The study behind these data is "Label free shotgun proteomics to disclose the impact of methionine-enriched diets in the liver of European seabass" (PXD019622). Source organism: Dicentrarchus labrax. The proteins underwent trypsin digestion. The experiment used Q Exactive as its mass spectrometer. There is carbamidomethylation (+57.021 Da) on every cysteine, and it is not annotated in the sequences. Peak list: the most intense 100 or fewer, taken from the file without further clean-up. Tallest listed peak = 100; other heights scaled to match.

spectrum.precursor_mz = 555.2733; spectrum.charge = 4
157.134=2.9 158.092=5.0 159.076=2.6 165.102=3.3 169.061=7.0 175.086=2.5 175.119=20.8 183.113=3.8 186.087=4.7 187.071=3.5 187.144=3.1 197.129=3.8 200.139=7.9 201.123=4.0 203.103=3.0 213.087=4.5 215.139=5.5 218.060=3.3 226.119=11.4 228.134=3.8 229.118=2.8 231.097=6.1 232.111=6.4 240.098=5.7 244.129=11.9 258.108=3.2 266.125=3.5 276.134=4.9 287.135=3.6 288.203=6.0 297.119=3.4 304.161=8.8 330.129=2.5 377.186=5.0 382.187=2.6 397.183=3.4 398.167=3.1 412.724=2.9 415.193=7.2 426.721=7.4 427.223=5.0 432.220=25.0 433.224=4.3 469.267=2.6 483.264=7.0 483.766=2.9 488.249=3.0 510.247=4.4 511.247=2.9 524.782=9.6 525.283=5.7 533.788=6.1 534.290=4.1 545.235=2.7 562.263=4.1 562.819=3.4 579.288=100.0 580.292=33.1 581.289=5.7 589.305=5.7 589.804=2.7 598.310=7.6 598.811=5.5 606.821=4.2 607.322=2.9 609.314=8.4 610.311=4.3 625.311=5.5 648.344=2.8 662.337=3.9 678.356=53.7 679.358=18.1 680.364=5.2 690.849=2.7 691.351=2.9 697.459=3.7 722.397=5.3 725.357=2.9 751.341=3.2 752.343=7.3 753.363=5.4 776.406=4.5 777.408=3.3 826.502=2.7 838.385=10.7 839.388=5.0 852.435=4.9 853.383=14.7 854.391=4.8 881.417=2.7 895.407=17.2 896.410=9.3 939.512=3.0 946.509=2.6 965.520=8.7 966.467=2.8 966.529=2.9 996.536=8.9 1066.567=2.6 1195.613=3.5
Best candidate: KDPFHQVLTEQGCVFQER (confidence 99%)
Modified residues: only the fixed ones
Precursor mass error: +0.2 ppm
Share of listed intensity explained: 78%
Bonds covered: 15 of 17
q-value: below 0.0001
Source protein: Sarcosine dehydrogenase, mitochondrial (sardh, A0A8C4IHZ6)
Position in protein: 482-499
Observed mass: 2217.064 Da
Order not fixed by the main ion series: K1-D2, P3-F4
Peak identities:
y(1)-NH3: 158.092
y(1): 175.119
internal QG: 186.087
internal LT-CO: 187.144
internal LT-H2O: 197.129
internal QV-CO: 200.139
internal TE-CO: 203.103
internal DP: 213.087
internal LT: 215.139
internal GC: 218.060
b(2)-H2O: 226.119
internal QV: 228.134
internal TE: 231.097
internal EQ-H2O: 240.098
b(2): 244.129
internal EQ: 258.108
internal HQ: 266.125
internal FQ: 276.134
y(2)-NH3: 287.135
y(2): 304.161
b(6) 2+: 377.186
internal PFH: 382.187
y(3)-NH3: 415.193
b(7) 2+: 426.721
b(7) 2+ isotope: 427.223
y(3): 432.220
y(3) isotope: 433.224
b(8) 2+: 483.264
b(8) 2+ isotope: 483.766
b(4): 488.249
internal PFHQ: 510.247
internal PFHQ isotope: 511.247
b(9)-H2O 2+: 524.782
b(9)-H2O 2+ isotope: 525.283
b(9) 2+: 533.788
b(9) 2+ isotope: 534.290
y(4)-NH3: 562.263
y(4): 579.288
y(4) isotope: 580.292
b(10)-H2O 2+: 589.305
b(10)-H2O 2+ isotope: 589.804
b(10) 2+: 598.310
b(10) 2+ isotope: 598.811
internal PFHQV: 609.314
b(5): 625.311
b(11) 2+: 662.337
y(5): 678.356
y(5) isotope: 679.358
y(5) 2nd isotope: 680.364
b(12) 2+: 690.849
b(12) 2+ isotope: 691.351
internal PFHQVL: 722.397
b(6): 753.363
y(6): 838.385
y(6) isotope: 839.388
b(7): 852.435
y(7): 895.407
y(7) isotope: 896.410
b(8): 965.520
b(8) isotope: 966.529
b(9): 1066.567
b(10): 1195.613